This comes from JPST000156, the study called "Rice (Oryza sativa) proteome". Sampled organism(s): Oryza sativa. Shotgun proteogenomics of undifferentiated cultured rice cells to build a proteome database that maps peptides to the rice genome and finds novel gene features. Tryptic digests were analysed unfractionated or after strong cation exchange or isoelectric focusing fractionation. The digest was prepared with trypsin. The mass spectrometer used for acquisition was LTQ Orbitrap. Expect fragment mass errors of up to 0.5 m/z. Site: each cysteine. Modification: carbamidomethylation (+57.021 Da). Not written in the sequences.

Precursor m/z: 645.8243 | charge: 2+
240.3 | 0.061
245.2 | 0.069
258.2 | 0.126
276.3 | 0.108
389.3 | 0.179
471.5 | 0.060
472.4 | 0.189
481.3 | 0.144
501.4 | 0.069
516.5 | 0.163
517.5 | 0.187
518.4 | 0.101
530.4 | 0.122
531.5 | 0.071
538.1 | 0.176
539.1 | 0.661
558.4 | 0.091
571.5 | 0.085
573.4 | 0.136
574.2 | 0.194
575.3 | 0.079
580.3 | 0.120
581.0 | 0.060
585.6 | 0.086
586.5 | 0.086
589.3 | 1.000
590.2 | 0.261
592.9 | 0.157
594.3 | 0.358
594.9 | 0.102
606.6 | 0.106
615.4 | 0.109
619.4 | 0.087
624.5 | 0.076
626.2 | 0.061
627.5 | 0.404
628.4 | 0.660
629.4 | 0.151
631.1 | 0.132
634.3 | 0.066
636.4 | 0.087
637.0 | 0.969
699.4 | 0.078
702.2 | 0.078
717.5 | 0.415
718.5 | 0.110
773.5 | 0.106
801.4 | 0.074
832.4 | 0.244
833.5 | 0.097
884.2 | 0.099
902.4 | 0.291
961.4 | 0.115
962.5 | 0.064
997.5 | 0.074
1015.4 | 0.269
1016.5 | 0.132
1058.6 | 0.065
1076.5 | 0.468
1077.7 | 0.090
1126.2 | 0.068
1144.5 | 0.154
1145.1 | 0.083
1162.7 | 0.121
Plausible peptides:
#1 LTDEDKAEIEK (secure)
Formula: C54H91N13O23
Monoisotopic mass: 1289.6351 Da
Bond coverage: 9 of 10
Protein: DNA replication licensing factor MCM2 (MCM2, Q2R482)
Taxon: Oryza sativa
Residues the ladder does not order: L1-T2
Labelled peaks: 589.3: y5, 637.0: precursor-H2O++, 539.1: y9++, 1076.5: y9, 717.5: y6, 902.4: b8, 1015.4: b9, 590.2: y5 13C, 832.4: y7, 574.2: b5, 389.3: y3, 1144.5: b10, 481.3: y8++, 1016.5: b9 13C, 961.4: y8, 718.5: y6 13C, 276.3: y2, 773.5: b7, 833.5: y7 13C, 1077.7: y9 13C, 575.3: b5 13C, 699.4: y6-H2O, 702.2: b6, 997.5: b9-H2O, 1058.6: y9-H2O, 962.5: y8 13C